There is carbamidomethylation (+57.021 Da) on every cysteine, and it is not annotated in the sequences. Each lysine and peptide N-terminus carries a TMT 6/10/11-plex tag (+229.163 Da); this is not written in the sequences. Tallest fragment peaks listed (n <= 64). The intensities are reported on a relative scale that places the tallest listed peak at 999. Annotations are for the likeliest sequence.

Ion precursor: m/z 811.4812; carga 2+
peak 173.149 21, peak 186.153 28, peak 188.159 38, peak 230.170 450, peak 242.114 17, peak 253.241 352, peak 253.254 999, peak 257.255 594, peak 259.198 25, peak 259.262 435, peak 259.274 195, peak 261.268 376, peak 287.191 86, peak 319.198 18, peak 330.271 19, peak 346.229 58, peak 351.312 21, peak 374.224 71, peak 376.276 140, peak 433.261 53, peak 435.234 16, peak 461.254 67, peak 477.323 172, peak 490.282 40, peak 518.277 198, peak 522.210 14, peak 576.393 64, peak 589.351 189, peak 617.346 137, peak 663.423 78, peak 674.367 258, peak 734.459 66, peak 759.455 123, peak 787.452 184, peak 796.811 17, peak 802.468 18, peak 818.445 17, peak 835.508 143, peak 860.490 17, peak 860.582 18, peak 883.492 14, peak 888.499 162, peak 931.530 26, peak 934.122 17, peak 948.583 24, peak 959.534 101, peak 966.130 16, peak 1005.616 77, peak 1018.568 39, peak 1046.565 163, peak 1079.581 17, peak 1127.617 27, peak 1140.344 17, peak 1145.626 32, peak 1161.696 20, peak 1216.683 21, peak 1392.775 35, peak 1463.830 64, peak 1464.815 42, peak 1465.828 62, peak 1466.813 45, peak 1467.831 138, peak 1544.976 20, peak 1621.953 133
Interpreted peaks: 376.276 = y1 | 477.323 = y2 | 576.393 = y3 | 663.423 = y4 | 734.459 = y5 | 835.508 = y6 | 1005.616 = y8 | 1161.696 = y10 | 287.191 = b1 | 374.224 = b2 | 461.254 = b3 | 518.277 = b4 | 617.346 = b5 | 674.367 = b6 | 787.452 = b7 | 888.499 = b8 | 959.534 = b9 | 1046.565 = b10 | 1145.626 = b11 | 1127.617 = b11-H2O | 259.198 = a1 | 346.229 = a2 | 433.261 = a3 | 490.282 = a4 | 589.351 = a5 | 759.455 = a7 | 1018.568 = a10 | 802.468 = prec-H2O^2 | 1621.953 = prec | 230.170 = whole tag
Top hit: GSSGVGLTASVTK
Probability: 0.99
PTMs: only the fixed ones
Formula: C64[13C]8H126N16[15N]2O23
Precursor mass error: +1.6 ppm
Bond coverage: 12 of 12
Protein: DNA replication licensing factor MCM7 (MCM7, A0A8B6GN57)
Protein positions: 410-422
Organism: Mytilus galloprovincialis

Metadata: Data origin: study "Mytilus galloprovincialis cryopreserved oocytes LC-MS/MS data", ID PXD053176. Sampled organism(s): Mytilus galloprovincialis. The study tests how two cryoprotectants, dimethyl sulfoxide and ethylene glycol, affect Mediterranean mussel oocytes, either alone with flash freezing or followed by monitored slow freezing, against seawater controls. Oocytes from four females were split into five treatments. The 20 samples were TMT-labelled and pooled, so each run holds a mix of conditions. The sample: material: oocytes; multiplexed conditions: seawater control, DMSO 1.5 M, ethylene glycol 1.5 M, each cryoprotectant with flash freezing or monitored slow freezing; fraction: 6. For digestion, trypsin was used. Mass spectrometer used: LTQ Orbitrap Elite.